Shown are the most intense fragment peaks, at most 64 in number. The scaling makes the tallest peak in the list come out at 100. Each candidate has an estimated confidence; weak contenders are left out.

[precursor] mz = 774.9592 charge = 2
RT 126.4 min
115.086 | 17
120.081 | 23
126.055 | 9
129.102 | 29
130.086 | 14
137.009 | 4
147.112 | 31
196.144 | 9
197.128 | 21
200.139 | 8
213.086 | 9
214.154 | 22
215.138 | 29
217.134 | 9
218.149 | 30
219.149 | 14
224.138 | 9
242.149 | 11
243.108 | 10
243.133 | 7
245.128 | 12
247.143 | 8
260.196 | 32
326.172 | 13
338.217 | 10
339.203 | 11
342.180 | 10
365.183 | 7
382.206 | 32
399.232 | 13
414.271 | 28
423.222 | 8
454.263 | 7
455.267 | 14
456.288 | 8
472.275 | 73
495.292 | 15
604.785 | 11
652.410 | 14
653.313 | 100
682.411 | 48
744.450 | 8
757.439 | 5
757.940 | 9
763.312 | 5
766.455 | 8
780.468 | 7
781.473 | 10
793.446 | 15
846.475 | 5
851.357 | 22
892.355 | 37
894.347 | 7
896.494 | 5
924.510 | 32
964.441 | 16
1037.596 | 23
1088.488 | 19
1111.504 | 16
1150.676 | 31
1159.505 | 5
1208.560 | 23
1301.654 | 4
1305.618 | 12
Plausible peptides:
  QLR(cit)LINQPLPDLK: confident, 99%
Mods: citrullination on R3; Monoisotopic mass: 1547.9035 Da; Error: +0.2 ppm; Intensity explained: 42%; Precursor neutral mass: 1547.904 Da; Stretches of unproven order: Q1-L2, N6-Q7, P8-L9, P10-D11
Explained peaks: 129.10 (y1-H2O+), 130.09 (y1-NH3+), 147.11 (y1+), 214.15 (a2+), 224.14 (b2-H2O+), 242.15 (b2+), 260.20 (y2+), 326.17 (int. LPD), 339.20 (int. QPL), 382.21 (b3-NH3+), 399.23 (b3+), 423.22 (int. PLPD), 454.26 (y4-H2O+), 472.28 (y4+), 495.29 (b4-NH3+), 682.41 (y6+), 793.45 (y7-NH3+), 924.51 (y8+), 1037.60 (y9+), 1150.68 (y10+)

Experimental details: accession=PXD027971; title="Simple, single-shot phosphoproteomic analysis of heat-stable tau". The study's record names Macaca mulatta and Rattus norvegicus. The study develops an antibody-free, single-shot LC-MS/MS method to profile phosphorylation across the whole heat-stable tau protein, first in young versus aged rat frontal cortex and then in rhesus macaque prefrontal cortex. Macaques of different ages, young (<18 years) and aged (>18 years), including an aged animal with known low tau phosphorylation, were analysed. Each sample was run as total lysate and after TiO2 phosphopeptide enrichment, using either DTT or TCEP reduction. Recorded for this sample: material: dorsolateral prefrontal cortex; time: 19.5 years of age; age group: aged, low tau phosphorylation; extract: heat-stable fraction, total lysate (unenriched). Digested with trypsin. Recorded on Q Exactive.